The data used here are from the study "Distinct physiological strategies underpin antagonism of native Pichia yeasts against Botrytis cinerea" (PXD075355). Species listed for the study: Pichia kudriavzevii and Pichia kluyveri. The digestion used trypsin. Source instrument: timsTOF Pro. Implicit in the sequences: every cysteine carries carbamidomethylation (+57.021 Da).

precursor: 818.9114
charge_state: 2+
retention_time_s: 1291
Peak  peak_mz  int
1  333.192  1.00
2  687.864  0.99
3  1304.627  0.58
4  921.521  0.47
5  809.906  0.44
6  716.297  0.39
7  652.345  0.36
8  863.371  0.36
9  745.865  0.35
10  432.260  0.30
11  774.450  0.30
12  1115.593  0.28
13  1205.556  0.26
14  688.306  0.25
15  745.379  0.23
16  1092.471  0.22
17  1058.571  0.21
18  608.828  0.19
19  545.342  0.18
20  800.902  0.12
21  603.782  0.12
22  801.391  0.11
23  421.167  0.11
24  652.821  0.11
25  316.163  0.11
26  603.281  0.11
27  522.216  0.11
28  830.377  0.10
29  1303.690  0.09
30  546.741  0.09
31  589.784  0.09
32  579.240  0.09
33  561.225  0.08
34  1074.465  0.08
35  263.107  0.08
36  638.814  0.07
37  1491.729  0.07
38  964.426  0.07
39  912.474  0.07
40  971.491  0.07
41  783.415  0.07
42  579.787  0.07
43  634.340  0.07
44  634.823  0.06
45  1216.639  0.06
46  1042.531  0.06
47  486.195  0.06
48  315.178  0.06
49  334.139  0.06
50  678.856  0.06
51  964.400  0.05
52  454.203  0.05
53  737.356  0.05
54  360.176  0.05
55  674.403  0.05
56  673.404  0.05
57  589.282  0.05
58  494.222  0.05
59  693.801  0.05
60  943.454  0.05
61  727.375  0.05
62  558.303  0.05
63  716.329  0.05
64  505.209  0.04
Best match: FDASTGHFTQLVWK
Confidence: very high, 99%
Molecular formula: C77H109N19O21
Theoretical neutral mass: 1635.8045 Da
Matched intensity: 85%
Bonds covered: 13 of 13
Protein: Pry3 protein (DAPK24_044070, A0AAV5RB14)
Residues: 260-273
Species: Pichia kluyveri
What each peak is:
b2: 263.107
y2-H2O: 315.178
y2-NH3: 316.163
y2: 333.192
b3: 334.139
b4: 421.167
y3: 432.260
a5: 494.222
b5: 522.216
y4: 545.342
b10^2: 546.741
y9^2: 558.303
b6-H2O: 561.225
b6: 579.240
b11^2: 603.281
b11^2 iso1: 603.782
y10^2: 608.828
y11^2: 652.345
b12^2: 652.821
y5: 673.404
y12-H2O^2: 678.856
y12^2: 687.864
a7: 688.306
b7: 716.297
b13-NH3^2: 737.356
y13^2: 745.379
b13^2: 745.865
y6: 774.450
precursor-H2O^2: 809.906
b8: 863.371
y7: 921.521
b9: 964.426
y8: 1058.571
b10-H2O: 1074.465
b10: 1092.471
y9: 1115.593
b11: 1205.556
y10: 1216.639
y11: 1303.690
b12: 1304.627